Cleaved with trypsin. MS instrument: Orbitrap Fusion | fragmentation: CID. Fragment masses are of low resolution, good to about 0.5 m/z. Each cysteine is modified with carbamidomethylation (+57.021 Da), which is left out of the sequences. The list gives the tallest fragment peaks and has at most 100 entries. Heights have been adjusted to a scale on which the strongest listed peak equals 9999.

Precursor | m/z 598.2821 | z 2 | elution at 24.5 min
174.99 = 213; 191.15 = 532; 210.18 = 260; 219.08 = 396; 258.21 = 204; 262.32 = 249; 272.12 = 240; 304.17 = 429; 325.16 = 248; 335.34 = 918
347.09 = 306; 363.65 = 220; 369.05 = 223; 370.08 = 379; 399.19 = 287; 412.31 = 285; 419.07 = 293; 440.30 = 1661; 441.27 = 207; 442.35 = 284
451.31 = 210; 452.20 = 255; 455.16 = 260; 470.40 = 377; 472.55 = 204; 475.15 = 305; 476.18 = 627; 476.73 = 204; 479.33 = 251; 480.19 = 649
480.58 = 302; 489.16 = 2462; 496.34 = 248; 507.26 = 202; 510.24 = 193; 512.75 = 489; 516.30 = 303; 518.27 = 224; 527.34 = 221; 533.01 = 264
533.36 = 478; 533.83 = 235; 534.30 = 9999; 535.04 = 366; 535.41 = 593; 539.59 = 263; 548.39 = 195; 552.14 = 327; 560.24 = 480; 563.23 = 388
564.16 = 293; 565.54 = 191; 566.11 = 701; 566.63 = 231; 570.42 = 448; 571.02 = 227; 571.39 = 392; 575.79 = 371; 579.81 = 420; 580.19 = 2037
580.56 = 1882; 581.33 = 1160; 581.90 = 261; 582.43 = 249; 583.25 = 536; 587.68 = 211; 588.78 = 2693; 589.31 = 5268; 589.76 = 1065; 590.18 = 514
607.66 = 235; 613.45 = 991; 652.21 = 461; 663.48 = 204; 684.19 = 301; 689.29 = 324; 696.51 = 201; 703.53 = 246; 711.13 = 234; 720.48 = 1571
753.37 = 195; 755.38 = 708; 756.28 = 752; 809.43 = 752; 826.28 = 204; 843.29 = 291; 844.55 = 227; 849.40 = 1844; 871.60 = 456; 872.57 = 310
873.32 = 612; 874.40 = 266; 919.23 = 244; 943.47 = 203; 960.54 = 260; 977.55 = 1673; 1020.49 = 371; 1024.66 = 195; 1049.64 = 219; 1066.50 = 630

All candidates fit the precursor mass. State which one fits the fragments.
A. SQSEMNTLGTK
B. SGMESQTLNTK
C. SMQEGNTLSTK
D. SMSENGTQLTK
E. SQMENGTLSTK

Best fit: C
Ion types: b and y; matched: 2 for A, 2 for B, 11 for C, 5 for D and 8 for E.

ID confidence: high
Peak identities: 335.34 [y3]; 663.48 [y6]; 720.48 [y7]; 849.40 [y8]; 977.55 [y9]; 489.16 [y9²⁺]; 219.08 [b2]; 347.09 [b3]; 476.18 [b4]; 960.54 [y9-NH3]; 516.30 [b5-NH3]; 191.15 [a2]; 589.31 [parent-H2O²⁺]